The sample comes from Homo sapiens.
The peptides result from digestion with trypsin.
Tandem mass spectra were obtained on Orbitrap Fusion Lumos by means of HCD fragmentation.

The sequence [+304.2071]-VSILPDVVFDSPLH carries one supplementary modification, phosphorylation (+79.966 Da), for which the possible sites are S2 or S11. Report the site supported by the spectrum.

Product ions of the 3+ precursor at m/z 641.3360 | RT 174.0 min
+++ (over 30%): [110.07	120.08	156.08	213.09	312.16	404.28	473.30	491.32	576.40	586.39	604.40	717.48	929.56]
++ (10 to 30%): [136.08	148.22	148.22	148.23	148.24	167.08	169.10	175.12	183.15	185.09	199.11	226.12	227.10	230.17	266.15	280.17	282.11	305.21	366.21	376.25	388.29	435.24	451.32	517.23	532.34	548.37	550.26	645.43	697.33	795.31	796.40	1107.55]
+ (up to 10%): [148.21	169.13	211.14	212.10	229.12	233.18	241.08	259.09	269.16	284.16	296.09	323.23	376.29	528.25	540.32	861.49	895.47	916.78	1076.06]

The site is S11, that is, [+304.2071]-VSILPDVVFDS[+79.9663]PLH. It is S11, and not S2, that fits b2 at 491.32, b3 at 604.40 and b4 at 717.48.

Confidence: almost certain, 99%
Peak identities:
110.07  immonium H
120.08  immonium F
156.08  y1
183.15  int LP-CO
185.09  int PD-CO
211.14  int LP
213.09  int PD
269.16  y2
305.21  intact tag
312.16  int PDV
366.21  y3
376.29  a1
404.28  b1
435.24  y4-H3PO4
473.30  b2-H2O
491.32  b2
550.26  y5-H3PO4
576.40  a3
586.39  b3-H2O
604.40  b3
697.33  y6-H3PO4
717.48  b4
795.31  y6
796.40  y7-H3PO4
895.47  y8-H3PO4
929.56  b6
1107.55  y10-H3PO4